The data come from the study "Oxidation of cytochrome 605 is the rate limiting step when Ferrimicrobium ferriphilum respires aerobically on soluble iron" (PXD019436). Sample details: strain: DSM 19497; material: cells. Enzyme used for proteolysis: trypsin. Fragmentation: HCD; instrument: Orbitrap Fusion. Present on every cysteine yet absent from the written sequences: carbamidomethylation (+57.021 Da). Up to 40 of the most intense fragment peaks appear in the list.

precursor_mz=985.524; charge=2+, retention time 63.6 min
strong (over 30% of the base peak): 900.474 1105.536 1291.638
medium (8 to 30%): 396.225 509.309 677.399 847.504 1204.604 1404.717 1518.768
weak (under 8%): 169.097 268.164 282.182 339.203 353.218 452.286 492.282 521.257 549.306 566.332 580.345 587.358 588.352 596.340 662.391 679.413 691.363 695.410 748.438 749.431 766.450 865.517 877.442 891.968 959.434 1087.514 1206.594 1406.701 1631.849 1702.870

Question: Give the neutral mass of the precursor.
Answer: A neutral mass of 1969.033 Da follows from (m/z − 1.00728) × 2.

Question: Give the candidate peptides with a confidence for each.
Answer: VAPALNLSVPMWGLSGTEK
Posterior probability: 99%

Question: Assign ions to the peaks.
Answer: y5 at 521.257, y7 at 691.363, y8 at 877.442, y10 at 1105.536, y11 at 1204.604, y12 at 1291.638, y13 at 1404.717, y14 at 1518.768, y15 at 1631.849, y16 at 1702.870, y17(2+) at 900.474, b3 at 268.164, b4 at 339.203, b5 at 452.286, b6 at 566.332, b7 at 679.413, b8 at 766.450, b9 at 865.517, y10-18 at 1087.514, y17-17(2+) at 891.968, b6-17 at 549.306, b7-17 at 662.391, b8-18 at 748.438, b9-18 at 847.504, internal AP at 169.097, internal PAL at 282.182, internal APAL at 353.218, internal PALN at 396.225, internal PALNL at 509.309, internal PALNLS at 596.340

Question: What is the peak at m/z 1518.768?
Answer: The signal at m/z 1518.768 is annotated y14: the last 14 residues (NLSVPMWGLSGTEK), charge 1+.

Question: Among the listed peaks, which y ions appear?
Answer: y5, y7, y8, y10, y11, y12, y13, y14, y15, y16 and y17.

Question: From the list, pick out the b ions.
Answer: b3, b4, b5, b6, b7, b8 and b9.